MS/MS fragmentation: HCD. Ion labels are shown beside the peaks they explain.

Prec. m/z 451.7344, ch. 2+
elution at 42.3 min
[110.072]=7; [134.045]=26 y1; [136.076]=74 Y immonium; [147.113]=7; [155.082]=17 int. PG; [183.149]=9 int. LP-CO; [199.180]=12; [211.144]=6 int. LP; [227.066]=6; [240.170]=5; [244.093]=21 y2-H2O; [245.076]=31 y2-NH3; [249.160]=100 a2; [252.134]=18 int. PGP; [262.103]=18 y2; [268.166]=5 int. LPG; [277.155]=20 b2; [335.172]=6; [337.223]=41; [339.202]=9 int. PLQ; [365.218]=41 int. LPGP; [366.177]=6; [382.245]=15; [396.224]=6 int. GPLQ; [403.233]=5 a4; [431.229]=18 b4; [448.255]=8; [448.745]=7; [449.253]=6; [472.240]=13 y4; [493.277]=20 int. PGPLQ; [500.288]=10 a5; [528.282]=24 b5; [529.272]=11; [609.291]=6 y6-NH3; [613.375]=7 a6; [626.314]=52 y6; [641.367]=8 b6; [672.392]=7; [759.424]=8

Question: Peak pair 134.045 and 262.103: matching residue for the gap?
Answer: The residue mass of glutamine (Q) is 128.059, which matches the gap of 128.058.

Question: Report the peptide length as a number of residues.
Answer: It contains 8 residues.

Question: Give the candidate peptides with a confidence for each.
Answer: YLPGPLQD
Conf.: very high, 99%

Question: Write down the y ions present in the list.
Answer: y1, y2, y4 and y6.

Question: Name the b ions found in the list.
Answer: b2, b4, b5 and b6.

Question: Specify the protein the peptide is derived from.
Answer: Complexin-1 (CPLX1, O14810), residues 123 to 130 (shared; other genes: 1).